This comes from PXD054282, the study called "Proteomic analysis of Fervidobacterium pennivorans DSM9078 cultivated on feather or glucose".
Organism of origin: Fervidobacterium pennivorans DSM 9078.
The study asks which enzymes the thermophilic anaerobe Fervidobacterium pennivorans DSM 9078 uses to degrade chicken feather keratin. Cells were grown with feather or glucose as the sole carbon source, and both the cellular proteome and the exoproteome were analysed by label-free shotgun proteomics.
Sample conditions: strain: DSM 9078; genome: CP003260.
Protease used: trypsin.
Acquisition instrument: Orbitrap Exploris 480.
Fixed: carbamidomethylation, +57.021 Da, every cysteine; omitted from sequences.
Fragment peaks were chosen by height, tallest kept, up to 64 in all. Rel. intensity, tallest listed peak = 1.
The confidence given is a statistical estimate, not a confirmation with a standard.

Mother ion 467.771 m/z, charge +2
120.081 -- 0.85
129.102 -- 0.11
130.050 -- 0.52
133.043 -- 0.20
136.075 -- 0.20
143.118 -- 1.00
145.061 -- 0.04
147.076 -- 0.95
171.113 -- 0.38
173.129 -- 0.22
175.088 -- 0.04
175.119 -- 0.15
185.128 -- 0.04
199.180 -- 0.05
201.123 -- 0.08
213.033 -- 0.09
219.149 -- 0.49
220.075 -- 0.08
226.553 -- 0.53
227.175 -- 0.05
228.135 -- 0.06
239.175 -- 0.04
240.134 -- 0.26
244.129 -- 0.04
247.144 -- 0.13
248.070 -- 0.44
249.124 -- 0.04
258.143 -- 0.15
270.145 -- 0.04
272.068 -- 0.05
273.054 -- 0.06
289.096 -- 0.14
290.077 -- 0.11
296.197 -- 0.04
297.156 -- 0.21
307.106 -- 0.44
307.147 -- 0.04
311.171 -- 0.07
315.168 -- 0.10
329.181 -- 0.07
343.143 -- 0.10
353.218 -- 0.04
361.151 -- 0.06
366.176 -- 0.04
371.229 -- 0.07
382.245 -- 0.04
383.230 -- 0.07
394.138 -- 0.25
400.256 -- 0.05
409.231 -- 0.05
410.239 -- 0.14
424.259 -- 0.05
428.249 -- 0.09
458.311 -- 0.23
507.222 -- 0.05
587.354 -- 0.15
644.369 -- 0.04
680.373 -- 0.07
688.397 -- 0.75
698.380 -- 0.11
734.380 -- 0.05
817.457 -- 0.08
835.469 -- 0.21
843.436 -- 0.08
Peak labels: 175.119 = y1 +R, 458.311 = y4 +GLI, 587.354 = y5 +E, 688.397 = y6 +T, 835.469 = y7 +F, 247.144 = b2 +VF, 817.457 = y7-H2O, 409.231 = y7-H2O^2, 219.149 = a2, 120.081 = imm F
What it could be:
#1 VFTEGLIR (99%)
Mods: none
Calculated monoisotopic mass: 933.5284 Da
Species: Fervidobacterium pennivorans
Precursor neutral mass: 933.527 Da
Stretches of unproven order: G5-I7